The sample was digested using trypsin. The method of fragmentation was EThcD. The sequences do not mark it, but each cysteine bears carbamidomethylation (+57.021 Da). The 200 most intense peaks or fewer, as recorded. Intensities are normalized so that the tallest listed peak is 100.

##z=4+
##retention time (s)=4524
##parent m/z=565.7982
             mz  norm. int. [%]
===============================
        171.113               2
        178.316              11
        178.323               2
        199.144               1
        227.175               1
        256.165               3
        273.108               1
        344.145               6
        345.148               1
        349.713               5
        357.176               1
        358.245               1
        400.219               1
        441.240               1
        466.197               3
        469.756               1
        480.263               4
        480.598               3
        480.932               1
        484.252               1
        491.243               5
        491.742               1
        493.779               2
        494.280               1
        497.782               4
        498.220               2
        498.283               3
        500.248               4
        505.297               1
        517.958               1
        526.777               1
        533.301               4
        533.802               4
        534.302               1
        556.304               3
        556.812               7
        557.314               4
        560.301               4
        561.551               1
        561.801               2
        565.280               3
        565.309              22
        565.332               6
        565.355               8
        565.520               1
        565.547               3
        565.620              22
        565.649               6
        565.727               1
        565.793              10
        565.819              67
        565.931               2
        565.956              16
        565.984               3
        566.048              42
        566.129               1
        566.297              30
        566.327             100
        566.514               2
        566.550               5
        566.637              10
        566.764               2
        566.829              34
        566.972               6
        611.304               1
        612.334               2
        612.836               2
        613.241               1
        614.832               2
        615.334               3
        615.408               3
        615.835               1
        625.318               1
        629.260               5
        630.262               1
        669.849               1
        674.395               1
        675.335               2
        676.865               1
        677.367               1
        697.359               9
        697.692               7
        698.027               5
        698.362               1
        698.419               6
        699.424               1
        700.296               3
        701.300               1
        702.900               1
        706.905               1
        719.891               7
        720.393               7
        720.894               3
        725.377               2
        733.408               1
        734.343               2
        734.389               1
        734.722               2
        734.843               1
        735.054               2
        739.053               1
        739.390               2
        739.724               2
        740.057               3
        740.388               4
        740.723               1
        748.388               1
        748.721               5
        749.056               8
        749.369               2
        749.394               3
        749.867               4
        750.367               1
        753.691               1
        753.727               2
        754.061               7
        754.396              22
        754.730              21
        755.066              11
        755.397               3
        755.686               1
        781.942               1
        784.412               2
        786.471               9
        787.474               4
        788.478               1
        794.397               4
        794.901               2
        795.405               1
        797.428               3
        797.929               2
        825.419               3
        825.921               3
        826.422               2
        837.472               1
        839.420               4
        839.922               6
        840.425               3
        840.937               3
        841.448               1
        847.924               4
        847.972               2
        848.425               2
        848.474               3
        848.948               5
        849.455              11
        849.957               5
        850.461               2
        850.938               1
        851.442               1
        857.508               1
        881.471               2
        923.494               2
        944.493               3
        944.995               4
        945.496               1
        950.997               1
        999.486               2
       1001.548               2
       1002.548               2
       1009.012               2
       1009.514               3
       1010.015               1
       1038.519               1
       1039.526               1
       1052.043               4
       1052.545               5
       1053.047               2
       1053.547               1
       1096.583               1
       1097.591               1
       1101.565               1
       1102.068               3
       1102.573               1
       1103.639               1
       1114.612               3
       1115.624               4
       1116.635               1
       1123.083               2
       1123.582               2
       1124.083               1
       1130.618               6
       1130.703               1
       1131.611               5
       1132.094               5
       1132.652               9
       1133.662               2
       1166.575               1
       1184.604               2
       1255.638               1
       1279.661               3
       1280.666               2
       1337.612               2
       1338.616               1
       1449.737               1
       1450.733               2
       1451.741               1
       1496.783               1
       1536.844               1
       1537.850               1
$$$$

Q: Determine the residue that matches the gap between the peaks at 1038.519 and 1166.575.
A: Measured gap 128.056 versus residue mass 128.059: a match to glutamine (Q).

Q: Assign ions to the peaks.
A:
- z6, 674.395
- z11++, 612.334
- z12++ +D, 669.849
- z17++, 944.493
- z18++ +E, 1009.012
- b2 +AV, 171.113
- b4 +GE, 357.176
- c9, 923.494
- c10 +D, 1038.519
- c11 +Q, 1166.575
- c12 +L, 1279.661
- c13++ +N, 697.359
- c14 +G, 1450.733
- c15++ +H, 794.397
- c16++ +I, 850.938
- c18++ +VT, 950.997
- c20++ +TT, 1052.043
- y5-NH3, 560.301
- prec++++, 565.793
- prec+++, 754.061
- z11++ isotope, 612.836
- c15++ isotope, 794.901
- c15++ 2nd isotope, 795.405
- c16++ isotope, 851.442
- z17++ isotope, 944.995
- z17++ 2nd isotope, 945.496
- z18++ isotope, 1009.514
- z18++ 2nd isotope, 1010.015
- c10 isotope, 1039.526
- c20++ isotope, 1052.545
- c20++ 2nd isotope, 1053.047
- c20++ 3rd isotope, 1053.547
- c12 isotope, 1280.666
- c14 isotope, 1451.741

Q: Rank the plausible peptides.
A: AVGEDIAHIDQLNGHIVTTTR (firm)
Apparently also in the isolation window: IINEPTAAALAYGM[+15.9949]DK, 3+, precursor 565.29. Ions: b2 227.175, y4 466.197, y5 629.260, y6 700.296, b9 881.471